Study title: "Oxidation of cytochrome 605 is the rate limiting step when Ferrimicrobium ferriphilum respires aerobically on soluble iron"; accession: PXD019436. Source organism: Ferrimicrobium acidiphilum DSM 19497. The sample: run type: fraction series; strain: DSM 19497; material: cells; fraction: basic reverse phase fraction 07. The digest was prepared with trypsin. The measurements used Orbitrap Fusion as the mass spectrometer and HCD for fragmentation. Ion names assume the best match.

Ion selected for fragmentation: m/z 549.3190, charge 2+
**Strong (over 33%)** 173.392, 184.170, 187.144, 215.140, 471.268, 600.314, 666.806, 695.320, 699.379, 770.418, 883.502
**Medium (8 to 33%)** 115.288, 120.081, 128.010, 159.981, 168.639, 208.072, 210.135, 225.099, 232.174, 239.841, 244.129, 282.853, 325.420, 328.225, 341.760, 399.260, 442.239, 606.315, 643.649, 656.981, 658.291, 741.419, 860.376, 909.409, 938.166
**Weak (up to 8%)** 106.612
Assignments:
- y5, 471.268
- y6, 600.314
- y7, 699.379
- y8, 770.418
- y9, 883.502
- b2, 215.140
- b3, 328.225
- b4, 399.260
- a2, 187.144
Candidates: {"TILAVQ(+0.98)GPAAR": "secure"}
Molecular formula: C48H84N14O15; Precursor mass error: -0.6 ppm; Backbone bonds with an ion: 5 of 10; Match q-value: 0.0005; Order not shown by the fragments: T1-I2, G7-R11